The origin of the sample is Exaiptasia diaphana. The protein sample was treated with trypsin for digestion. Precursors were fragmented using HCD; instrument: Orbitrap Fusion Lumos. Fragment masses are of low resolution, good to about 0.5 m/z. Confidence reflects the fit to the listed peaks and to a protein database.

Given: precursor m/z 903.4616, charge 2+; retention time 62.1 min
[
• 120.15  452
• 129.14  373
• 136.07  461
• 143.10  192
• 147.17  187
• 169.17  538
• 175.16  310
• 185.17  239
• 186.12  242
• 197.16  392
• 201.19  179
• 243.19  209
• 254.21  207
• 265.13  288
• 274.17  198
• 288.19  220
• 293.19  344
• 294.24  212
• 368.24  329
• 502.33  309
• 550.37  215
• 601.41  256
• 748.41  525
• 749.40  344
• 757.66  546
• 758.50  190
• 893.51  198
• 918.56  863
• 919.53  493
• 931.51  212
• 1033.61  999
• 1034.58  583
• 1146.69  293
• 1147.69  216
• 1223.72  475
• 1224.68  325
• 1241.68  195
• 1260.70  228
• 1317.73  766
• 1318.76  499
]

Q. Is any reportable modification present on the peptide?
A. No, there is none to report.

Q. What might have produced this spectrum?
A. YEPVGNIDGLFVNNVR - 0.99

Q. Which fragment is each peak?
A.
- 120.15: imm. F
- 175.16: y1
- 265.13: a2
- 274.17: y2
- 293.19: b2
- 502.33: y4
- 601.41: y5
- 748.41: y6
- 757.66: y14++
- 918.56: y8
- 919.53: y8 isotope
- 1033.61: y9
- 1034.58: y9 isotope
- 1146.69: y10
- 1147.69: y10 isotope
- 1260.70: y11
- 1317.73: y12
- 1318.76: y12 isotope

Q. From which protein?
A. SCP domain-containing protein (A0A913XJ03), residues 454 to 469.